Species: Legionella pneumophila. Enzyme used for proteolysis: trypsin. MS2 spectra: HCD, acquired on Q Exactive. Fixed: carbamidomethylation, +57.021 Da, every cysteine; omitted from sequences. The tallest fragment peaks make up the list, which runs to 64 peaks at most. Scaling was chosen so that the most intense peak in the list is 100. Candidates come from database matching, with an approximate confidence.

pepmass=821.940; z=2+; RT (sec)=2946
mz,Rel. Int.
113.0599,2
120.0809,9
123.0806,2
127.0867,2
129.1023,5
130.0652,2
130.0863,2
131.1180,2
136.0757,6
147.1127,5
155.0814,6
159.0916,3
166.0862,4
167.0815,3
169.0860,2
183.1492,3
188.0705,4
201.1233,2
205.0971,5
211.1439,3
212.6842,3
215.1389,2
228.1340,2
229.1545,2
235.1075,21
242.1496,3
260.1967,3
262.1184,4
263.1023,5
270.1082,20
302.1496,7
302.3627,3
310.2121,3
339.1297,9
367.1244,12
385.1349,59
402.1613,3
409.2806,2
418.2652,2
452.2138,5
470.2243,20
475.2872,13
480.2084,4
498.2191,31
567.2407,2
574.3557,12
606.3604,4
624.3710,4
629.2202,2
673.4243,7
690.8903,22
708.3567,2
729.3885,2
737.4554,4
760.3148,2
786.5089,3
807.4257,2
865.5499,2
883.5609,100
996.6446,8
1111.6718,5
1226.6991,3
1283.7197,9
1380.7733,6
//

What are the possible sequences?
DFPGDDIPIVVGSALK - 0.99

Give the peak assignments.
120.0809 -> immonium F, 127.0867 -> int(PG-CO), 129.1023 -> y1-H2O+, 130.0863 -> y1-NH3+, 147.1127 -> y1+, 155.0814 -> int(PG), 183.1492 -> int(IP-CO), 211.1439 -> int(IP), 235.1075 -> a2+, 260.1967 -> y2+, 263.1023 -> b2+, 270.1082 -> int(PGD), 302.1496 -> int(FPG), 310.2121 -> int(PIV), 385.1349 -> int(PGDD), 409.2806 -> int(PIVV), 418.2652 -> y4+, 475.2872 -> y5+, 498.2191 -> int(PGDDI), 574.3557 -> y6+, 629.2202 -> b6-H2O+, 673.4243 -> y7+, 690.8903 -> y14++, 760.3148 -> b7+, 786.5089 -> y8+, 865.5499 -> y9-H2O+, 883.5609 -> y9+, 996.6446 -> y10+, 1111.6718 -> y11+, 1226.6991 -> y12+, 1283.7197 -> y13+, 1380.7733 -> y14+